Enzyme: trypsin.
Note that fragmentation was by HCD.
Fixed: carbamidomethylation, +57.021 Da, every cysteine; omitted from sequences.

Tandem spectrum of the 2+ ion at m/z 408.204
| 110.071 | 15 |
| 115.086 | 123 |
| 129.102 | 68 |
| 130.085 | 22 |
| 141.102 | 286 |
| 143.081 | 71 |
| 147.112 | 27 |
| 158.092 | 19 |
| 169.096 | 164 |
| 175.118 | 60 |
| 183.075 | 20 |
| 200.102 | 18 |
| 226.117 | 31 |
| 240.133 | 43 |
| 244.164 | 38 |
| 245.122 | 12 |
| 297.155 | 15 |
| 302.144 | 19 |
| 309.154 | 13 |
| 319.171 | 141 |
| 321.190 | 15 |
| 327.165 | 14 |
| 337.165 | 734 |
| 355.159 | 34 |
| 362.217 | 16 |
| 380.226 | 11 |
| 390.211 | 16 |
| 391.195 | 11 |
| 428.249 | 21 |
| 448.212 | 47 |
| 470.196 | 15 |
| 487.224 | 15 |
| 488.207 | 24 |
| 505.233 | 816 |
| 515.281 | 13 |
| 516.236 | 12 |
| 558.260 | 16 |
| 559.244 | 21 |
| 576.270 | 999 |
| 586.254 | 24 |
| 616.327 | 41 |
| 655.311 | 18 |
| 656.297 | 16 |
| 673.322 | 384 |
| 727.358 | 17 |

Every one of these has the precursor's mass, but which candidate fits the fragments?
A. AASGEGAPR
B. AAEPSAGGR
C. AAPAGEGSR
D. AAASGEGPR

Choice C, AAPAGEGSR. Matched b and y ion counts: 4 for A, 4 for B, 9 for C and 5 for D.

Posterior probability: 99%
Annotation: 175.118: y1, 319.171: y3, 448.212: y4, 505.233: y5, 576.270: y6, 673.322: y7, 337.165: y7^2, 143.081: b2, 240.133: b3, 158.092: y1-NH3, 245.122: y2-NH3, 302.144: y3-NH3, 487.224: y5-H2O, 488.207: y5-NH3, 558.260: y6-H2O, 559.244: y6-NH3, 655.311: y7-H2O, 656.297: y7-NH3, 115.086: a2, 141.102: internal-AP-CO, 169.096: internal-AP, 226.117: internal-PAG, 297.155: internal-APAG, 355.159: internal-PAGE